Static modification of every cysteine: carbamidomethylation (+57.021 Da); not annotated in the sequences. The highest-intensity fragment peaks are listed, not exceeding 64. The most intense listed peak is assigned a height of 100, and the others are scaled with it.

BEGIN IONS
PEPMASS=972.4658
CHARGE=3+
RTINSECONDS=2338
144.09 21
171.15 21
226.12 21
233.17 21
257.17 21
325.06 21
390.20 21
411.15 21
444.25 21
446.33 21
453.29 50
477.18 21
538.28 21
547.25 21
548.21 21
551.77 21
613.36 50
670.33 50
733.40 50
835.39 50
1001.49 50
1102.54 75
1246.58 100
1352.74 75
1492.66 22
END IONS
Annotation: 1246.58 -> y(11), 1102.54 -> y(9), 733.40 -> y(6)-H2O, 835.39 -> b(8), 1001.49 -> y(8), 390.20 -> y(3), 551.77 -> y(9)++
Call: GIVGYTEDSVVSSDFLGSTYSTIFDQK
Confidence: 60%
Observed mass: 2914.376 Da

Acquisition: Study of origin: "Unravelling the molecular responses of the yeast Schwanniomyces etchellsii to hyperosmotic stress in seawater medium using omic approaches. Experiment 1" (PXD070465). The sample: organism: Schwanniomyces etchellsii; strain: CECT 11406; material: yeast cells. The sample was digested using trypsin. Source instrument: TripleTOF 6600+.